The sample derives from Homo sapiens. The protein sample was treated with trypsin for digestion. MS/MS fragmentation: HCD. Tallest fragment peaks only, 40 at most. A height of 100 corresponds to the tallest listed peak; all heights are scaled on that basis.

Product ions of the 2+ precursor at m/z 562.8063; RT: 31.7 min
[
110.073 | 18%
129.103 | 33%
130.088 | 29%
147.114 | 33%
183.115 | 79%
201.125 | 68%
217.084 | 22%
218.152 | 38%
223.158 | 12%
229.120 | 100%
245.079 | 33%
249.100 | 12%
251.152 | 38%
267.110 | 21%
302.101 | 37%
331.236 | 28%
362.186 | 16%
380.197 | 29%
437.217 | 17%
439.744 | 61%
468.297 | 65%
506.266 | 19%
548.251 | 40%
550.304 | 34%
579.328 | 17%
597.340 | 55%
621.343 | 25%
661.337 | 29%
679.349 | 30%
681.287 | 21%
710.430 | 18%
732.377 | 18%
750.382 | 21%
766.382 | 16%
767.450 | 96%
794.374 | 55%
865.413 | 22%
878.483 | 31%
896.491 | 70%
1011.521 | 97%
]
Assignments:
| m/z | ion |
|---|---|
| 147.11 | y1 |
| 218.15 | y2 |
| 331.24 | y3 |
| 468.30 | y4 |
| 597.34 | y5 |
| 710.43 | y6 |
| 767.45 | y7 |
| 896.49 | y8 |
| 1011.52 | y9 |
| 506.27 | y9^2 |
| 229.12 | b2 |
| 794.37 | b7 |
| 129.10 | y1-H2O |
| 130.09 | y1-NH3 |
| 579.33 | y5-H2O |
| 878.48 | y8-H2O |
| 439.74 | y8-H2O^2 |
| 201.13 | a2 |
| 766.38 | a7 |
| 217.08 | int(N(deam)E-CO) |
| 223.16 | int(HL-CO) |
| 245.08 | int(N(deam)E) |
| 249.10 | int(EH-H2O) |
| 251.15 | int(HL) |
| 267.11 | int(EH) |
| 302.10 | int(N(deam)EG) |
| 362.19 | int(LEH-H2O) |
| 380.20 | int(LEH) |
| 437.22 | int(GLEH) |
| 110.07 | immonium H |
Proposed peptide: IN(deam)EGLEHLAK
ID confidence: 99%
Modified residues: deamidation on N2 | Elemental formula: C49H81N13O17 | Calculated monoisotopic mass: 1123.5873 Da | Intensity explained: 79% | Source protein: Gamma-soluble NSF attachment protein (NAPG, Q99747) | Residues: 6-15 | Taxon: Homo sapiens | Order taken from the database: none